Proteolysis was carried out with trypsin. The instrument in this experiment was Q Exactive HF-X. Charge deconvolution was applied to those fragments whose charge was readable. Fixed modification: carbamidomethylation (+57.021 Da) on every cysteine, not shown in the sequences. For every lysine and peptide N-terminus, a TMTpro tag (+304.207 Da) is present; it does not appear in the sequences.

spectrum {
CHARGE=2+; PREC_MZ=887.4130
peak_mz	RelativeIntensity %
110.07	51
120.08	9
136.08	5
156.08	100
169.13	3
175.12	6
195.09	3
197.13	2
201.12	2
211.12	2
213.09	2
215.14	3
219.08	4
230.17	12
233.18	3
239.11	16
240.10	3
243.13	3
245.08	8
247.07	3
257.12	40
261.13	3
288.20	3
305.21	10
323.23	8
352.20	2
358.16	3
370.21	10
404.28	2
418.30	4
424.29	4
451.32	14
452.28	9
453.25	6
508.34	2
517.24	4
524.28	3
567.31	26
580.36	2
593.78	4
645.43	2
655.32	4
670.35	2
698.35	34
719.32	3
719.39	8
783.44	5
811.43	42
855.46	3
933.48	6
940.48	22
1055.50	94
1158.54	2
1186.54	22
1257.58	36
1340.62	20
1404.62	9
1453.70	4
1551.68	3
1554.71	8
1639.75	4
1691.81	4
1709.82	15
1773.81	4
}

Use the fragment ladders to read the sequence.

The precursor sits at m/z 887.4130 with charge 2+, so the neutral mass is 1772.811 Da.

For the y series, read from the C-terminus and start from water plus a proton (19.018):
y1 156.08: +137.06 = H
y2 257.12: +101.04 = T
y3 370.21: +113.09 = L/I
y4 517.24: +147.03 = M(+15.99)
y6 719.32: +202.08 = a gap that could be A + M, or T + T
The gap from the last y ion to the whole peptide (MH+) is 1054.50, which corresponds to residues left unassigned

b series, N-terminal residue first, counted from a proton (1.007):
b1 452.28: +451.27 = F with the terminal +304.21
b2 567.31: +115.03 = D
b3 698.35: +131.04 = M
b4 811.43: +113.08 = L/I
b5 940.48: +129.05 = E
b6 1055.50: +115.02 = D
b7 1186.54: +131.04 = M
b8 1257.58: +71.04 = A
b9 1404.62: +147.04 = M(+15.99)
MH+ - H2O - last b ion: 351.19 = residues left unassigned

The peptide in the match is FDMIEDMAM(ox)LTH, at 1772.811 Da by calculation. The ladders do not distinguish L from I.

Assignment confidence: 99%
Peak labels:
110.07  imm H
120.08  imm F
156.08  y1
197.13  internal-LT-H2O
215.14  internal-LT
219.08  internal-AM(ox)
239.11  y2-H2O
243.13  internal-IE
245.08  internal-ED
247.07  internal-DM
257.12  y2
261.13  internal-M(ox)L
305.21  whole tag
352.20  y3-H2O
358.16  internal-IED
370.21  y3
424.29  a1
452.28  b1
453.25  y4-CH4SO
517.24  y4
524.28  y5-CH4SO
567.31  b2
655.32  y6-CH4SO
670.35  a3
698.35  b3
719.32  y6
783.44  a4
811.43  b4
940.48  b5
1055.50  b6
1158.54  a7
1186.54  b7
1257.58  b8
1340.62  b9-CH4SO
1404.62  b9
1453.70  b10-CH4SO
1773.81  p